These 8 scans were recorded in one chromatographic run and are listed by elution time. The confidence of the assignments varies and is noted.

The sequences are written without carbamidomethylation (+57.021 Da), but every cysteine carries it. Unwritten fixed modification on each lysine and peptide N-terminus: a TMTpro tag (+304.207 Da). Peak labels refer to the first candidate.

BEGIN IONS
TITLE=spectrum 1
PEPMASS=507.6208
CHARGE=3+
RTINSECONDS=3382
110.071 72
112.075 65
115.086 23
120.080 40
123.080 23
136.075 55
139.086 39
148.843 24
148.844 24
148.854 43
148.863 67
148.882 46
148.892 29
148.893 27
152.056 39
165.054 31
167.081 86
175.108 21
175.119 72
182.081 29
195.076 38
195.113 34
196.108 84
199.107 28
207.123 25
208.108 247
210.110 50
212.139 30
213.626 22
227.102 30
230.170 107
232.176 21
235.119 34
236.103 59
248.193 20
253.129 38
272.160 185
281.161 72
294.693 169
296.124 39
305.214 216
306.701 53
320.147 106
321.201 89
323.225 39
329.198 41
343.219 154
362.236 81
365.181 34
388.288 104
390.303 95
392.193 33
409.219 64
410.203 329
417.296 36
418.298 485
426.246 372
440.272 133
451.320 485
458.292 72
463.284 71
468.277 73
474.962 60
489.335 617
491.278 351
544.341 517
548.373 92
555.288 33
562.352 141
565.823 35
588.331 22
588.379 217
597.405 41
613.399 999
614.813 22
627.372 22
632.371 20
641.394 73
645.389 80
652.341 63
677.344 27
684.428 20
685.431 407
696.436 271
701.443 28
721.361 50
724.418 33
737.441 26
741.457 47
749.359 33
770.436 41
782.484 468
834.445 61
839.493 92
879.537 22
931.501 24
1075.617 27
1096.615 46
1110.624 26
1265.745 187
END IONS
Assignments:
451.32 y1
588.38 y2
294.69 y2(2+)
685.43 y3
343.22 y3(2+)
782.48 y4
879.54 y5
440.27 y5(2+)
418.30 b1
544.34 b3-H3PO4
641.39 b4-H3PO4
721.36 b4-H2O
390.30 a1
474.96 p-H3PO4(3+)
110.07 Imm-H
305.21 cleaved tag
Candidates:
1. LGS(ph)PPPHK (prob. 99%)
Precursor error: -0.2 ppm; Intensity explained: 34%; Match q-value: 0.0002; Protein's organism: Mus musculus; Residues the ladder does not order: G2-S3

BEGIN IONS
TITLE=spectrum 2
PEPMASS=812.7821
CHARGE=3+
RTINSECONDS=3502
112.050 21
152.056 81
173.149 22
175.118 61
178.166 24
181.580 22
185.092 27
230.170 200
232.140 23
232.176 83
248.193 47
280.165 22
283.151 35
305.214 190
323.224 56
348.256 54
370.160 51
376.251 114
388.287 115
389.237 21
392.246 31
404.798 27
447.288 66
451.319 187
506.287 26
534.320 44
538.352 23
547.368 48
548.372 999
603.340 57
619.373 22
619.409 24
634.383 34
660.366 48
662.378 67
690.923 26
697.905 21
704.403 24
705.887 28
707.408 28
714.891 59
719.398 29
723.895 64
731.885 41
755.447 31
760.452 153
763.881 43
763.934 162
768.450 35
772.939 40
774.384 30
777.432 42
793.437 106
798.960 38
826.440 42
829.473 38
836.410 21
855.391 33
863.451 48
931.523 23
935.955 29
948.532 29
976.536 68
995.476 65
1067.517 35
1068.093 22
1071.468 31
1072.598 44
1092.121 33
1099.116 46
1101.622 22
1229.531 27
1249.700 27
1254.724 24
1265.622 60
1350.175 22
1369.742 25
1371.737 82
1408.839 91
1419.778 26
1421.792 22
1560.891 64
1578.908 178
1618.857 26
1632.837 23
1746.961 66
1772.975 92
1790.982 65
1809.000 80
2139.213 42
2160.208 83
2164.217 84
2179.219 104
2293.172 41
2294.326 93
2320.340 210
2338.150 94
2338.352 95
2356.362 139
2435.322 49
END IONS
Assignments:
451.32 y1
548.37 y2
760.45 y4
376.25 b1
447.29 b2
534.32 b3
662.38 b4
719.40 b5
863.45 b7
976.54 b8
1408.84 b9
755.45 b10(2+)
829.47 y5-H3PO4
1578.91 b11-H3PO4
1790.98 b13-H3PO4
348.26 a1
634.38 a4
305.21 cleaved tag
Candidates:
1. AASQGSGLKTS(ph)PDPK (prob. 98%)
Precursor error: +0.1 ppm; Intensity explained: 37%; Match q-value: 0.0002; Protein's organism: Mus musculus; Residues the ladder does not order: S6-G7, P12-D13

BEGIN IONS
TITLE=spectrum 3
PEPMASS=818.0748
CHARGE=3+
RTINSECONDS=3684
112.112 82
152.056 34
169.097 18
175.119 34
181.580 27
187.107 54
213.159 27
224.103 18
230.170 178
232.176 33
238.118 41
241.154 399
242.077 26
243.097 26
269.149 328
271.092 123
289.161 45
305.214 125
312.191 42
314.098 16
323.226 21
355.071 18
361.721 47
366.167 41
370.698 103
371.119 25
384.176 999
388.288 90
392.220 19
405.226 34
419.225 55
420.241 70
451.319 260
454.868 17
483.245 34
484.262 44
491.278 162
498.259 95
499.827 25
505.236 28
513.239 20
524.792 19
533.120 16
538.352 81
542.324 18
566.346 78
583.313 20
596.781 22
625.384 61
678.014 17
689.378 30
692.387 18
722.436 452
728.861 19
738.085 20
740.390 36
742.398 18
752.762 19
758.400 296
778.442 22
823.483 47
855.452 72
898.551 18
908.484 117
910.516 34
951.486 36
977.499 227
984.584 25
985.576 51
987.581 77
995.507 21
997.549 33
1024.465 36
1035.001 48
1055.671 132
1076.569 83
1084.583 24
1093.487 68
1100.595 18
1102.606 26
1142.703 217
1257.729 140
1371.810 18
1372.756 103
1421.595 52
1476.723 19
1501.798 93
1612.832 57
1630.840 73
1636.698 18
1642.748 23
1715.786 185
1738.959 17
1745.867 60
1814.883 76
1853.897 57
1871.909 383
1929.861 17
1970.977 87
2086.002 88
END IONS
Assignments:
451.32 y1
538.35 y2
625.38 y3
722.44 y4
361.72 y4(2+)
823.48 y5
910.52 y6
997.55 y7
1084.58 y8
420.24 b1
491.28 b2
689.38 b4
1024.47 b7
758.40 b5-H3PO4
855.45 b6-H3PO4
1093.49 b8-H2O
305.21 cleaved tag
Candidates:
1. DAPTS(ph)PASVASSSSTPSSK (prob. 98%)
Precursor error: -0.1 ppm; Intensity explained: 23%; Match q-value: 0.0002; Protein's organism: Mus musculus; Residues the ladder does not order: P3-T4, S5-A7, S8-S11

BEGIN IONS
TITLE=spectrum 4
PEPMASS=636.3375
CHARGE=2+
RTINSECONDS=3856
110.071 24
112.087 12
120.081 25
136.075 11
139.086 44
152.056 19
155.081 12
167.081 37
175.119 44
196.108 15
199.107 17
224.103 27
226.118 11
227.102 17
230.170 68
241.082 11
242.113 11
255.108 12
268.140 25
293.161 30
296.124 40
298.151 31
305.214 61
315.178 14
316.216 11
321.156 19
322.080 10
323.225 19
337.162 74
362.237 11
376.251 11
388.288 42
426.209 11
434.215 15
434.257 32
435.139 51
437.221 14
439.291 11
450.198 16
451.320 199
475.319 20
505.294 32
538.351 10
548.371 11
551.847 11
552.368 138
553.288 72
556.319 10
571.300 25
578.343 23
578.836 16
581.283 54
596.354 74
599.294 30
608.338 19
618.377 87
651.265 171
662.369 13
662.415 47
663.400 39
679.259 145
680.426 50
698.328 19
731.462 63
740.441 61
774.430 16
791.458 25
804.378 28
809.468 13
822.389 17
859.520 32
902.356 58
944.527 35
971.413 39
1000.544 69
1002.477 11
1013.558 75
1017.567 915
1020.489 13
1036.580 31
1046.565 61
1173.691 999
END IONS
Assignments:
175.12 y1
434.26 b1
505.29 b2
618.38 b3
731.46 b4
859.52 b5
315.18 y3-H3PO4
556.32 y5-H3PO4
740.44 y7-H3PO4
112.09 Imm-R-NH3
305.21 cleaved tag
Candidates:
1. EALLQAS(ph)R (prob. 90%)
Precursor error: -0.2 ppm; Intensity explained: 9%; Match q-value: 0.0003; Protein's organism: Mus musculus; Residues the ladder does not order: A6-S7

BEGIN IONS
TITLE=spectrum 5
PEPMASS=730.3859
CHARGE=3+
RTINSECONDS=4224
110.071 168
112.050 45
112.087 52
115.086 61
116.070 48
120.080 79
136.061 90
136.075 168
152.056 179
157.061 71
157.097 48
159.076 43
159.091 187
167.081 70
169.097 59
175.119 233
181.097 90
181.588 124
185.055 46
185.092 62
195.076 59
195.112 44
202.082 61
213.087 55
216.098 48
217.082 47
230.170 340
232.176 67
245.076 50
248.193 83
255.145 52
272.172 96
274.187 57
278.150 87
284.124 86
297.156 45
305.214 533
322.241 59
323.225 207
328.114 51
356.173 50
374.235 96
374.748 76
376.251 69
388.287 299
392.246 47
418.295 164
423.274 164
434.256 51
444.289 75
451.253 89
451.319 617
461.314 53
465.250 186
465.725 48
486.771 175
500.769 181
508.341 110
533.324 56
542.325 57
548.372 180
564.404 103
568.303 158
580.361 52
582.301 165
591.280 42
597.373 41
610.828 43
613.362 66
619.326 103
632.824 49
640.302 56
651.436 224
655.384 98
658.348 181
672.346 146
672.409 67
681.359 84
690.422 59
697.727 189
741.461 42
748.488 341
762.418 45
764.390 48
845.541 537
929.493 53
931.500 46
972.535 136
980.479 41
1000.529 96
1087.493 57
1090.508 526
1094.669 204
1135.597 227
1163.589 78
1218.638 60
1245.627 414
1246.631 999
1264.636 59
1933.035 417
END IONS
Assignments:
451.32 y1
564.40 y2
651.44 y3
748.49 y4
374.75 y4(2+)
845.54 y5
423.27 y5(2+)
461.31 b1
672.41 b3
929.49 b5
465.25 b5(2+)
1000.53 b6
500.77 b6(2+)
1163.59 b7
582.30 b7(2+)
655.38 b3-NH3
1246.63 b8-H3PO4
672.35 b9-H3PO4(2+)
764.39 b11-H3PO4(2+)
972.54 a6
1135.60 a7
697.73 p-H3PO4(3+)
112.09 Imm-R-NH3
136.08 Imm-Y
305.21 cleaved tag
Candidates:
1. RPNPCAYT(ph)PPSLK (prob. 99%)
Precursor error: -0.1 ppm; Intensity explained: 42%; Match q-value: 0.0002; Protein's organism: Mus musculus; Residues the ladder does not order: P2-N3, P4-C5

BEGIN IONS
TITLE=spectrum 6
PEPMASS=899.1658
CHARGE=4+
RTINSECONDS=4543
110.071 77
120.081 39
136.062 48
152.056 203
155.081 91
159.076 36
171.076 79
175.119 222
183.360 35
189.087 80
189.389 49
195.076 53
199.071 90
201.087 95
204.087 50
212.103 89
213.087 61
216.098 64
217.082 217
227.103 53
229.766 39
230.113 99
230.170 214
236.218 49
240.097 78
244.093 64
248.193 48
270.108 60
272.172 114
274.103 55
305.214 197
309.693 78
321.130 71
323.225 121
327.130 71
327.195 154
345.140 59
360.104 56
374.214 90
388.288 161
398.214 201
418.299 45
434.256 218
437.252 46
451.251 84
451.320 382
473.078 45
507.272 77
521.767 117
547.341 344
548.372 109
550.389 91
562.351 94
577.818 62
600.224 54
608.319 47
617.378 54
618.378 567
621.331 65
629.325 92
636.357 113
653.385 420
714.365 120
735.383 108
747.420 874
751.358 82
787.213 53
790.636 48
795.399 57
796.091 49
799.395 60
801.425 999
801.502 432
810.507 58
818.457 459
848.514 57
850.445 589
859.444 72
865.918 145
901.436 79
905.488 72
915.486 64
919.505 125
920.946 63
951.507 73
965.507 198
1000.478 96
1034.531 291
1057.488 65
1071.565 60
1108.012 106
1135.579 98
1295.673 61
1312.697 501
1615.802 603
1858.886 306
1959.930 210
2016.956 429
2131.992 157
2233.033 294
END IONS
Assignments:
175.12 y1
751.36 y6
434.26 b1
547.34 b2
618.38 b3
747.42 b4
818.46 b5
919.51 b6
1034.53 b7
1135.58 b8
398.21 y4-H3PO4
653.39 y6-H3PO4
327.20 y6-H3PO4(2+)
577.82 y11-H3PO4(2+)
621.33 y12-H3PO4(2+)
1312.70 y13-H3PO4
714.37 y14-H3PO4(2+)
1615.80 y16-H3PO4
865.92 y17-H3PO4(2+)
901.44 y18-H3PO4(2+)
1858.89 y19-H3PO4
1959.93 y20-H3PO4
2016.96 y21-H3PO4
2131.99 y22-H3PO4
2233.03 y23-H3PO4
155.08 internal PG
159.08 internal GT
171.08 internal TS-H2O
189.09 internal TS
199.07 internal TD-H2O
201.09 internal AE
212.10 internal TQ-H2O
216.10 internal GTG
217.08 internal TD
230.11 internal TQ
244.09 internal GAD
274.10 internal TDG
327.13 internal DTQ-H2O
345.14 internal DTQ
305.21 cleaved tag
Candidates:
1. ELAEATDTQTDGTGADTSDASSVSLDVRPGS(ph)R (prob. 99%)
Precursor error: +0.1 ppm; Intensity explained: 56%; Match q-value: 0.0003; Protein's organism: Mus musculus; Residues the ladder does not order: Q9-D26, V27-S31

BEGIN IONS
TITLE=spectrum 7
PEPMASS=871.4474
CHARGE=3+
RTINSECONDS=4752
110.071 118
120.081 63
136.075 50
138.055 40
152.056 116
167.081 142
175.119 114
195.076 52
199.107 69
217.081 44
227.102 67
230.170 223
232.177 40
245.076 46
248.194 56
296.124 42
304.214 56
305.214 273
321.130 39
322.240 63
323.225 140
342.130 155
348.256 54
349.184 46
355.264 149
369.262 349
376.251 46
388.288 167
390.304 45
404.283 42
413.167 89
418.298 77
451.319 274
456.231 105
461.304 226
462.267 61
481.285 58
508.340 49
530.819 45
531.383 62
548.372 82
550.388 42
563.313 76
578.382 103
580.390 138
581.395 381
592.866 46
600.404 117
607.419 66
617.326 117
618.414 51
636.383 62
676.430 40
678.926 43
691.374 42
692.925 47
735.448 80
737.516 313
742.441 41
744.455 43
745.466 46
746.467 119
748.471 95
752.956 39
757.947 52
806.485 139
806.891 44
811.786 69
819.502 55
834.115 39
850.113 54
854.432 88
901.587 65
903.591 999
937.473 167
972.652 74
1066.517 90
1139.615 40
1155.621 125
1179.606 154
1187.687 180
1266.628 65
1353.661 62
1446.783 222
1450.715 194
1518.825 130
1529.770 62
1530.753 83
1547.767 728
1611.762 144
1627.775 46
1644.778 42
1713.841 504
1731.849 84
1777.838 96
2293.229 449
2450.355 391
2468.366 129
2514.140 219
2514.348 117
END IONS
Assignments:
175.12 y1
349.18 y3
462.27 y4
563.31 y5
691.37 y6
854.43 y7
737.52 b1
369.26 b1(2+)
461.30 b3(2+)
937.47 y8-CH4SO
1066.52 y9-CH4SO
1179.61 y10-CH4SO
1266.63 y11-CH4SO
1777.84 y16-H3PO4
903.59 b3-H2O
592.87 b6-H3PO4(2+)
636.38 b7-H3PO4(2+)
692.93 b8-H3PO4(2+)
850.11 p-CH4SO(3+)
136.08 Imm-Y
305.21 cleaved tag
Candidates:
1. KPSPPS(ph)SLEM(ox)YQTLSSR (prob. 55%)
2. KPS(ph)PPSSLEM(ox)YQTLSSR (prob. 40%)
3. KPSPPSS(ph)LEM(ox)YQTLSSR (prob. 5%)
Same sequence; the site is what is uncertain.
Protein's organism: Mus musculus

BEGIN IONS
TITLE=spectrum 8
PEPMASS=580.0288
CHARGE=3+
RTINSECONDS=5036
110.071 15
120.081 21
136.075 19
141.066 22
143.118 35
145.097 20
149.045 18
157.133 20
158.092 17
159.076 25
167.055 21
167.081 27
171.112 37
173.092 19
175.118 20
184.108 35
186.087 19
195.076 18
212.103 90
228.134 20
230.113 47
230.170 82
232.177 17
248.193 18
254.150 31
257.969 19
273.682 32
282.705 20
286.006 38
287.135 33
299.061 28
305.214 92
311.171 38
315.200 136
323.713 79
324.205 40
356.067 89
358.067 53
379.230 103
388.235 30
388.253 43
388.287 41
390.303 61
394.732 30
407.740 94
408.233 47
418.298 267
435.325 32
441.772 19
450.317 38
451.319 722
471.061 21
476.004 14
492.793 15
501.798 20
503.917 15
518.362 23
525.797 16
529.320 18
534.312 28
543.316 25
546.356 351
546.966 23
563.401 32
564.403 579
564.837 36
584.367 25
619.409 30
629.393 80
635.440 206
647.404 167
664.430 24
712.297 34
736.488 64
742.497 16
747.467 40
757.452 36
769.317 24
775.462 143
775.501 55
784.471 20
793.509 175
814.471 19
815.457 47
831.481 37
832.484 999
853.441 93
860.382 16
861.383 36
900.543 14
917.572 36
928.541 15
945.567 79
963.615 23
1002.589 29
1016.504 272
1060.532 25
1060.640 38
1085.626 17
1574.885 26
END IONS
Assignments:
451.32 y1
564.40 y2
282.71 y2(2+)
635.44 y3
736.49 y4
793.51 y5
963.62 y7
418.30 b1
546.36 b2
647.40 b3
775.46 b4
832.48 b5
945.57 b6
1002.59 b7
775.50 y5-H2O
388.25 y5-H2O(2+)
629.39 b3-H2O
757.45 b4-H2O
814.47 b5-H2O
815.46 b5-NH3
928.54 b6-NH3
1085.63 b8-H2O
390.30 a1
518.36 a2
619.41 a3
747.47 a4
917.57 a6
141.07 internal GT-H2O
143.12 internal GL-CO
145.10 internal TA-CO
158.09 internal QG-CO
159.08 internal GT
171.11 internal GL
173.09 internal TA
186.09 internal QG
212.10 internal QT-H2O
228.13 internal GLG
230.11 internal QT
287.14 internal TQG
305.21 cleaved tag
Candidates:
1. LQTQGLGTALK (prob. 99%)
Precursor error: +0.0 ppm; Intensity explained: 68%; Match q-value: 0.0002; Residues the ladder does not order: none

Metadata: The sample originates from Mus musculus. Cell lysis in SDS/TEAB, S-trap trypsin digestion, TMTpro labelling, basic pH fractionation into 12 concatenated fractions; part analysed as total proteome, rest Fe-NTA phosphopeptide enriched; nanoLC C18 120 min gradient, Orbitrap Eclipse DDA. Experimental condition: material: chondrocytes; extract: phosphopeptide enriched (Fe-NTA); fraction: 04. The proteins were cleaved with trypsin.